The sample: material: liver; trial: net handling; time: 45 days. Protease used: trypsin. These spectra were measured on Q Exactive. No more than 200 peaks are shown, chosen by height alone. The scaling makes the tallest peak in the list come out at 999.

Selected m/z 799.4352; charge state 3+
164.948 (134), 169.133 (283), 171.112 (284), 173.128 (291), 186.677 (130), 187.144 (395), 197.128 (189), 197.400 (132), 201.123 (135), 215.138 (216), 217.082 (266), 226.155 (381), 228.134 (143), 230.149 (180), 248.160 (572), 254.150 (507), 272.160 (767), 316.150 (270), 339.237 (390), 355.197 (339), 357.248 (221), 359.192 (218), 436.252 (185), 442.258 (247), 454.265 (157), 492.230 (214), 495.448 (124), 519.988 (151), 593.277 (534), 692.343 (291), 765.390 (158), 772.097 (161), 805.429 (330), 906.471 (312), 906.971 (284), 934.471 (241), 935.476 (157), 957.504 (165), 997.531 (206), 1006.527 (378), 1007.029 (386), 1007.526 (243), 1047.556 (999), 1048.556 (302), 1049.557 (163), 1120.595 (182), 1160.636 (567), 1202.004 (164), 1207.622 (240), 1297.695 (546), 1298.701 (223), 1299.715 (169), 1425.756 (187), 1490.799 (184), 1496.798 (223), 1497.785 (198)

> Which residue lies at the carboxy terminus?
It is lysine (K).

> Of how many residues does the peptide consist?
22 residues in total.

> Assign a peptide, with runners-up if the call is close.
LGTITVSEVAQHILELVTDETK [high]

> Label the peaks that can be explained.
248.160 y2, 492.230 y4, 593.277 y5, 692.343 y6, 805.429 y7, 934.471 y8, 1047.556 y9, 1160.636 y10, 1297.695 y11, 1425.756 y12, 1496.798 y13, 906.471 y16^2, 1006.527 y18^2, 171.112 b2, 272.160 b3, 230.149 y2-18, 359.192 y3-18, 997.531 y18-18^2, 254.150 b3-18, 173.128 internal TV-28, 187.144 internal TI-28, 197.128 internal TI-18, 201.123 internal TV, 215.138 internal TI, 217.082 internal SE, 316.150 internal VSE, 906.971 y16^2 isotope, 935.476 y8 isotope, 1007.029 y18^2 isotope, 1007.526 y18^2 2nd isotope, 1048.556 y9 isotope, 1049.557 y9 2nd isotope, 1298.701 y11 isotope, 1299.715 y11 2nd isotope

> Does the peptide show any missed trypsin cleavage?
Missed sites: 0.

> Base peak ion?
It is y9 at m/z 1047.556: the last 9 residues (LELVTDETK), charge 1+.

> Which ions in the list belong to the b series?
b2 and b3.

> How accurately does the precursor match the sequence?
The calculated m/z equals 799.4355; accordingly, the error equals -0.4 ppm.